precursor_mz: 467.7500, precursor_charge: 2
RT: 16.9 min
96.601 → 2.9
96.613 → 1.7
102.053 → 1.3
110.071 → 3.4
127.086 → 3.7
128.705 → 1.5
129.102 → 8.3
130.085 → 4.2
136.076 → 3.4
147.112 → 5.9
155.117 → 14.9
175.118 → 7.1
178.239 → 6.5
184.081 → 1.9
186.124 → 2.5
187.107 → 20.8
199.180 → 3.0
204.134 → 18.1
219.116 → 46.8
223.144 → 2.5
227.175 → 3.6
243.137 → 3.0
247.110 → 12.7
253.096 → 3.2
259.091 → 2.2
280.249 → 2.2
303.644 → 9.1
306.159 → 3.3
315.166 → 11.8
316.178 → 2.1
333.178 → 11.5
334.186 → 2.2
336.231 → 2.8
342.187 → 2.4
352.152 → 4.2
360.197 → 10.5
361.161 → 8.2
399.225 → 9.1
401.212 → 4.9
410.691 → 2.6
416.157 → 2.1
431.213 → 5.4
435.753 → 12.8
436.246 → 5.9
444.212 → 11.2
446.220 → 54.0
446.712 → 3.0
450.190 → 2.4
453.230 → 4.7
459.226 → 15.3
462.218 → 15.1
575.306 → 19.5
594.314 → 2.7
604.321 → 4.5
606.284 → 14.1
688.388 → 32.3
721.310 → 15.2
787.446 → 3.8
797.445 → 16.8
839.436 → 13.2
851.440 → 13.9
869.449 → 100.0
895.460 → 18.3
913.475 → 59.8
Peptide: M(ox)VLLEEGK (99%)
PTMs: oxidation on M1 | Formula: C40H71N9O14S | Precursor error: +1.4 ppm | Share of listed intensity explained: 35% | Bond coverage: 7 of 7 | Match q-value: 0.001 | Source protein: Uncharacterized protein (I4F81_002980, A0ACC3BSI7) | Neutral mass: 933.485 Da
What each peak is: immonium E 102.053 | y1-H2O 129.102 | y1-NH3 130.085 | y1 147.112 | y2-H2O 186.124 | y2-NH3 187.107 | y2 204.134 | a2 219.116 | b2 247.110 | y3-H2O 315.166 | y3 333.178 | b3-H2O 342.187 | b3 360.197 | precursor-CH4SO²⁺ 435.753 | y4-H2O 444.212 | y4 462.218 | y5 575.306 | y6 688.388 | y7 787.446

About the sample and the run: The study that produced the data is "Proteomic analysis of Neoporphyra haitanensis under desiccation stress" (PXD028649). Source organism: Pyropia haitanensis. The study asks how the intertidal red alga Neoporphyra haitanensis responds at the protein level to desiccation and rehydration cycling. Thalli were air-dried to set relative water contents and then rehydrated. These runs compare fully hydrated thalli with thalli dried to 5% relative water content, using label-free proteomics. Sample details: material: thalli; treatment: desiccation to 5% relative water content. The proteins had been digested by trypsin. Fragmentation: HCD; instrument: Orbitrap Fusion Lumos.